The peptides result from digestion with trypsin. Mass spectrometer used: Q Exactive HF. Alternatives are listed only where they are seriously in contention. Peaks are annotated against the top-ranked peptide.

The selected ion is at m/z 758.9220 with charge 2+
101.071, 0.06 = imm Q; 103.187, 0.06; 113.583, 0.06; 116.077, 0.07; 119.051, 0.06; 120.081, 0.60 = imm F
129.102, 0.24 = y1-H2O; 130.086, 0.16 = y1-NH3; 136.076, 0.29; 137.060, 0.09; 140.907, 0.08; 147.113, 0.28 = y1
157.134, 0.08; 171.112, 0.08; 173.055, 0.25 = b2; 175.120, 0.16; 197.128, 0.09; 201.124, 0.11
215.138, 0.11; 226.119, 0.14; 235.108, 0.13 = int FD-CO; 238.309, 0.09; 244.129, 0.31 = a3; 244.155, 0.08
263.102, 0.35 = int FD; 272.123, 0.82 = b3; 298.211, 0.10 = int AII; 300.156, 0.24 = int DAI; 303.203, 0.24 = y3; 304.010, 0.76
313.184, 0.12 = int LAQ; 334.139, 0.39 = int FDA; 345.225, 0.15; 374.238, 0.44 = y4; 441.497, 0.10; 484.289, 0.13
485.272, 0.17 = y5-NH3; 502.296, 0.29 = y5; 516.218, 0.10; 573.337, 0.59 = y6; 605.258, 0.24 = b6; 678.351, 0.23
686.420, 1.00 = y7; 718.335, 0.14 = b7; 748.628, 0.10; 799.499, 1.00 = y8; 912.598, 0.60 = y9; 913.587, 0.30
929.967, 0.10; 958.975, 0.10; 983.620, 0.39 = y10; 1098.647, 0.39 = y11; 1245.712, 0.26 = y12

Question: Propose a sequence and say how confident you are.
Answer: N[Deamidated]GVFDAIILAQAGVK
Reliability: 98%
Not ruled out: none

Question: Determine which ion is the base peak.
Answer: That peak, m/z 686.420, is y7: the last 7 residues (LAQAGVK), charge 1+.

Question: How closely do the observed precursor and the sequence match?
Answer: Error -0.2 ppm vs. calculated m/z 758.9221.

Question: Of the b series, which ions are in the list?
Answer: b2, b3, b6 and b7.

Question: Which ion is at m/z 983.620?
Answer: m/z 983.620 is y10: the last 10 residues (AIILAQAGVK), charge 1+.